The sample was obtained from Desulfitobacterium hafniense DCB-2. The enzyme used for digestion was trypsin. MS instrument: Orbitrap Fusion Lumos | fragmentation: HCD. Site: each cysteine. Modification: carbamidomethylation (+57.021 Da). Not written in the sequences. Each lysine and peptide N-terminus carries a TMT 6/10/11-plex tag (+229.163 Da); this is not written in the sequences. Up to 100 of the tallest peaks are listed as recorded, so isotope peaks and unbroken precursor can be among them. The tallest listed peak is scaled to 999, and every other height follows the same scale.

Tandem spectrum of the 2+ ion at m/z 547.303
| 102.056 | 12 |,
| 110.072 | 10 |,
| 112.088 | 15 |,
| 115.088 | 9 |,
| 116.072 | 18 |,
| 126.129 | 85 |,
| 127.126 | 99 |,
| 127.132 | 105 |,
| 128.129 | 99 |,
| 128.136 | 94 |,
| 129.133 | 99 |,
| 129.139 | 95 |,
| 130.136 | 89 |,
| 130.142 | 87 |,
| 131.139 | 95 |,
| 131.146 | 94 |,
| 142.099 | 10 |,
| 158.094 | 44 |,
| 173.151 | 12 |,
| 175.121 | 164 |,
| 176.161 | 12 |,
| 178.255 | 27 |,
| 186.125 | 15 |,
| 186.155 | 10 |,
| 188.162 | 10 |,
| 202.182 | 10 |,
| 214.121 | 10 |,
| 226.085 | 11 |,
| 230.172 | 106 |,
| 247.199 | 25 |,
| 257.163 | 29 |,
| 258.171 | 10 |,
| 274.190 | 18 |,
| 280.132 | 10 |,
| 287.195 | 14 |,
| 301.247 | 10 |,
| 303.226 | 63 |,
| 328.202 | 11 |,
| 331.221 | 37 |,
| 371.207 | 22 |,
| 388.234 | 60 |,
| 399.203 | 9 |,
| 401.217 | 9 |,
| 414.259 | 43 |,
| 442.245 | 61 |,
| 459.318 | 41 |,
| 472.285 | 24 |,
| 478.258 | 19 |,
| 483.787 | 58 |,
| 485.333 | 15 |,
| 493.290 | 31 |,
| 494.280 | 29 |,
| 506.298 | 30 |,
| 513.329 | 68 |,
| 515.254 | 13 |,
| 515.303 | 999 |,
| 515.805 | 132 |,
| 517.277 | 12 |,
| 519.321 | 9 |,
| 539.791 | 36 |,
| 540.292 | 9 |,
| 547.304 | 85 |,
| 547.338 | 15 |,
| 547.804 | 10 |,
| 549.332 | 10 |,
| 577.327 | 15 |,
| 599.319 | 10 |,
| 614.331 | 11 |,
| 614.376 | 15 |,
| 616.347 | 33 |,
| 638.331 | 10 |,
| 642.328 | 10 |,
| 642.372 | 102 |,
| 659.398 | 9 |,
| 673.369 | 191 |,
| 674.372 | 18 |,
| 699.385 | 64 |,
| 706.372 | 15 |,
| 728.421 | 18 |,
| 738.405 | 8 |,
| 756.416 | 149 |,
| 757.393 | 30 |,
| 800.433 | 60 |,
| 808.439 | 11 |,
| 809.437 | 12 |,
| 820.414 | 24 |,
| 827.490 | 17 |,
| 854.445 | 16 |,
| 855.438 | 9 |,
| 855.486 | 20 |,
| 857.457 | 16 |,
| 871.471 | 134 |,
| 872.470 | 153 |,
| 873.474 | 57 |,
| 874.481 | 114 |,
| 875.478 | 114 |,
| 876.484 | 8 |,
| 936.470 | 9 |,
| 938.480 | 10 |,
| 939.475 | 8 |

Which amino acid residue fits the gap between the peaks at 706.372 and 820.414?
Here the gap is 114.042, a match for asparagine (N) with its residue mass of 114.043.

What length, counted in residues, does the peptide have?
Peptide length = 7 residues.

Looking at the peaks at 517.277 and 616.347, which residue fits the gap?
Observed difference: 99.070. Matching residue: valine (V). Residue mass: 99.068.

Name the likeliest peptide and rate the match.
TM[Oxidation]VENVR [high, 99%]

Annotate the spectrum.
mz,ion
102.056,immonium E
112.088,immonium R-NH3
126.129,reporter
127.126,reporter
127.132,reporter
128.129,reporter
128.136,reporter
129.133,reporter
129.139,reporter
130.136,reporter
130.142,reporter
131.139,reporter
131.146,reporter
158.094,y1-NH3
175.121,y1
230.172,whole tag
257.163,y2-NH3
274.190,y2
303.226,a1
331.221,b1
371.207,y3-NH3
388.234,y3
414.259,b2-CH4SO
478.258,b2
513.329,b3-CH4SO
515.303,precursor-CH4SO^2+
515.805,precursor-CH4SO^2+ isotope
517.277,y4
547.304,precursor^2+
547.804,precursor^2+ isotope
549.332,a3
577.327,b3
599.319,y5-NH3
616.347,y5
642.372,b4-CH4SO
699.385,y6-CH4SO
706.372,b4
756.416,b5-CH4SO
820.414,b5
855.486,b6-CH4SO

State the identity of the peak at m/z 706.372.
At m/z 706.372 the ion is b4, which denotes the first 4 residues (TMVE), charge 1+.

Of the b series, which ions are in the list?
b1, b2, b3, b4 and b5.

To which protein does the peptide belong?
Type I restriction enzyme endonuclease subunit (Dhaf_3955, B8FSI0), residues 739 to 745.